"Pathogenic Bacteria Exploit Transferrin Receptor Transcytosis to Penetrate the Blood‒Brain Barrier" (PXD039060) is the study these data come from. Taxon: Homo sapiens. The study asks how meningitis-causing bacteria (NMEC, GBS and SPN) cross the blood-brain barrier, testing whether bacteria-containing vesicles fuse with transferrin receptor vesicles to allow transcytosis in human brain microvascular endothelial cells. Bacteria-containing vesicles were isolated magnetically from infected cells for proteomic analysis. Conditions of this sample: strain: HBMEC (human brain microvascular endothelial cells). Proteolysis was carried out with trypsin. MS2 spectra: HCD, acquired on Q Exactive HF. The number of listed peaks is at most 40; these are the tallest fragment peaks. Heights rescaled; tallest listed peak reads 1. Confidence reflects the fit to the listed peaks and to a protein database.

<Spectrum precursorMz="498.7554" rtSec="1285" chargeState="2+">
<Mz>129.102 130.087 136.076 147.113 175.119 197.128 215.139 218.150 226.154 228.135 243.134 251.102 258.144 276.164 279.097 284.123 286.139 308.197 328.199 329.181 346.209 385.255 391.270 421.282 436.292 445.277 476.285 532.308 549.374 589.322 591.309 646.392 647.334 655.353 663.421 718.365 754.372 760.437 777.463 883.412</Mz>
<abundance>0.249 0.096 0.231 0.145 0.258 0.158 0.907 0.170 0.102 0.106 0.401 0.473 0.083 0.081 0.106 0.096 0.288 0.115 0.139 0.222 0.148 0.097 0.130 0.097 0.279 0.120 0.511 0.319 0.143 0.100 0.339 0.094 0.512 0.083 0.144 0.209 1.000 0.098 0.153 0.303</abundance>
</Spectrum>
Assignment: LEYDTVTR 0.99
Precursor error: +3.9 ppm; Bonds covered: 6 of 7; Observed mass: 995.496 Da
Matched peaks: 136.076: immonium Y, 175.119: y1, 215.139: a2, 243.134: b2, 251.102: internal YD-CO, 276.164: y2, 279.097: internal YD, 476.285: y4, 591.309: y5, 754.372: y6, 883.412: y7